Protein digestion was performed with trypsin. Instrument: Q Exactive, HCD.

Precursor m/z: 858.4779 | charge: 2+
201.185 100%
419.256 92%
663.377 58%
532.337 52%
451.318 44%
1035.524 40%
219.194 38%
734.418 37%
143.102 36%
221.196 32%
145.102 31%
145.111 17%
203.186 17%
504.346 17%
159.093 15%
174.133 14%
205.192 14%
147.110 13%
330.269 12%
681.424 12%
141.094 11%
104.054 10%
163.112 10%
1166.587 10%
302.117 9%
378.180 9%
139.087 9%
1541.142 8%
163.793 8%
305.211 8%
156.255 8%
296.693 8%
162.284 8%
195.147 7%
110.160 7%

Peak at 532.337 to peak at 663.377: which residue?
It works out to 131.040, which fits methionine (M) (residue mass 131.040).

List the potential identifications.
[iTRAQ8plex]-NLMAWDMVK[iTRAQ8plex]
Match probability: 90%

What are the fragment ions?
104.054: imm. M
159.093: imm. W
305.211: intact tag
419.256: b1
451.318: y1
504.346: a2
532.337: b2
663.377: b3
681.424: y3
734.418: b4
1035.524: b6

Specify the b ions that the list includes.
b1, b2, b3, b4 and b6.

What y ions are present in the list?
y1 and y3.

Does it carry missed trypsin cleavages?
Missed cleavages: none.

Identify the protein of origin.
Uncharacterized protein (PCOR1329_LOCUS71506, A0ABN9X0U8, Prorocentrum cordatum), residues 202 to 210.